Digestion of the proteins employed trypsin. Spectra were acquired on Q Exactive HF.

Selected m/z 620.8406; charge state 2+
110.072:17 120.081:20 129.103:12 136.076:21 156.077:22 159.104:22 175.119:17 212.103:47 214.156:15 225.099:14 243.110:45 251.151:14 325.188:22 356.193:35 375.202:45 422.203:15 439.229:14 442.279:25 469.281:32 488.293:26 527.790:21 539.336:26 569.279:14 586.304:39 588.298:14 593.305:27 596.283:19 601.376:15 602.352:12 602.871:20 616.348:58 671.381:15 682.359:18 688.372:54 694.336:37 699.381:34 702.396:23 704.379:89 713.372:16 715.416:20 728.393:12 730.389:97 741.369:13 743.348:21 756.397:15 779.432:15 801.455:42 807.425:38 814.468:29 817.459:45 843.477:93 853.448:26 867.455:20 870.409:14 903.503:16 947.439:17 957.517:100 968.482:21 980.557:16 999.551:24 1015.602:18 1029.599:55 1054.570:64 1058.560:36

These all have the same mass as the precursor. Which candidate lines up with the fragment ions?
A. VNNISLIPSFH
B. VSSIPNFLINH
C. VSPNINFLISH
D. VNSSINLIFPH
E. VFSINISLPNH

VSPNINFLISH, option C. Matched b and y ions: 1 for A, 3 for B, 10 for C, 2 for D and 1 for E.

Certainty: very strong, 99%
Fragment annotation: [(957.517, "y8"), (730.389, "y6"), (843.477, "y7"), (1054.570, "y9"), (616.348, "y5"), (243.110, "y2"), (375.202, "internal-INF"), (586.304, "internal-PNINF"), (356.193, "y3"), (699.381, "internal-PNINFL"), (469.281, "y4"), (325.188, "internal-PNI"), (156.077, "y1"), (527.790, "y9^2"), (120.081, "immonium F"), (110.072, "immonium H"), (980.557, "b9-18"), (225.099, "y2-18"), (439.229, "internal-PNIN")]